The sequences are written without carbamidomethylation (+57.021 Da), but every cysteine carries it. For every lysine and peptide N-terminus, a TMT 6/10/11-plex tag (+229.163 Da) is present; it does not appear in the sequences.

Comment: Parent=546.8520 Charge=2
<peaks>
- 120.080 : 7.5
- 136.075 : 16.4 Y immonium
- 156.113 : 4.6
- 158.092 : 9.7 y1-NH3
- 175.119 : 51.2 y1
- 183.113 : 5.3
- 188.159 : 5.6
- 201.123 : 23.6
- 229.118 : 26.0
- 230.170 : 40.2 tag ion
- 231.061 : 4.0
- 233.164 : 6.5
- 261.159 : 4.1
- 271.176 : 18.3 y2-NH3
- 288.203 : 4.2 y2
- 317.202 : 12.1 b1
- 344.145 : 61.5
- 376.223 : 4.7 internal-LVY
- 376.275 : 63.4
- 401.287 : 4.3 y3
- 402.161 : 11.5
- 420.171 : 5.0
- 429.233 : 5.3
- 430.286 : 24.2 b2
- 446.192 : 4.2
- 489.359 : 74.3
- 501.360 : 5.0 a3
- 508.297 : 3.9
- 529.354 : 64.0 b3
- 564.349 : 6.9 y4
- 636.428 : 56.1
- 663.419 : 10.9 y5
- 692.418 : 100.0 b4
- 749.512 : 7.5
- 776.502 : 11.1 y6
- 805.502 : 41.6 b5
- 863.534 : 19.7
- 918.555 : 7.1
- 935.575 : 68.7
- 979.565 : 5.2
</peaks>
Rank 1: SLVYIIR - 0.99
Elemental formula: C49[13C]4H90N11[15N]O12
Calculated monoisotopic mass: 1091.6906 Da
Precursor error: -1.0 ppm
Explained intensity: 47%
Taxon: Mus musculus
Neutral mass: 1091.689 Da
Stretches of unproven order: none

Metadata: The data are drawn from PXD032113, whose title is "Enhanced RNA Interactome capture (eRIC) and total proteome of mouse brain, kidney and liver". Sample origin: Mus musculus. The protease used was trypsin. Acquisition was done on Orbitrap Fusion Lumos.